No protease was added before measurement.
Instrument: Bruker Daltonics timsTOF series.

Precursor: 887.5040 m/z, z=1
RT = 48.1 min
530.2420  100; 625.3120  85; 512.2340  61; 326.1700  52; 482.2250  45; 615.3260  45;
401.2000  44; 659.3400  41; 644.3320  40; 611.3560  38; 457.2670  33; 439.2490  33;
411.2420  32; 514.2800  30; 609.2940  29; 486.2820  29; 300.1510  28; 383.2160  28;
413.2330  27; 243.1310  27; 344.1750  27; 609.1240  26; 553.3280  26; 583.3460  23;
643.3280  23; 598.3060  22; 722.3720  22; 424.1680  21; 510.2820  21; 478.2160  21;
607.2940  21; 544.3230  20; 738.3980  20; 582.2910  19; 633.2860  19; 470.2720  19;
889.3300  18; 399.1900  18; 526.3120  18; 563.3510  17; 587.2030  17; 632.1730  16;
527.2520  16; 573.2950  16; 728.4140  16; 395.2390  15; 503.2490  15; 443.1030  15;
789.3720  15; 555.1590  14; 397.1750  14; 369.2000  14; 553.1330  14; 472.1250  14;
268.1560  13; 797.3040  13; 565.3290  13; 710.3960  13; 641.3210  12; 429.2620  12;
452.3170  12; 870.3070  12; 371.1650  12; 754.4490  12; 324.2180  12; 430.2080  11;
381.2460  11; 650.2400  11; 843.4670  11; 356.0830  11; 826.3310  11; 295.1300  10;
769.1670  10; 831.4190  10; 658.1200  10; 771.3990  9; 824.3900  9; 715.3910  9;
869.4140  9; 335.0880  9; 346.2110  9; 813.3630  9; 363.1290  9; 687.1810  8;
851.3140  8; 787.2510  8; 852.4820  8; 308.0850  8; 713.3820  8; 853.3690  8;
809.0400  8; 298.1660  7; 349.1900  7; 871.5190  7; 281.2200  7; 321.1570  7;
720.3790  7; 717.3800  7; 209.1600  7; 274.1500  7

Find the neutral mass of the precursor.
Computed: 886.497 Da. Method: (m/z − 1.00728) × 1.

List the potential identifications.
IETIGEIL (high, 95%)

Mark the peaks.
b2 = 243.1310, b3 = 344.1750, y4-H2O = 413.2330, a4 = 429.2620, b4-H2O = 439.2490, b4 = 457.2670, a5 = 486.2820, b5 = 514.2800, y5-H2O = 526.3120, y5 = 544.3230, a6 = 615.3260, b6-H2O = 625.3120, b6 = 643.3280, b7-H2O = 738.3980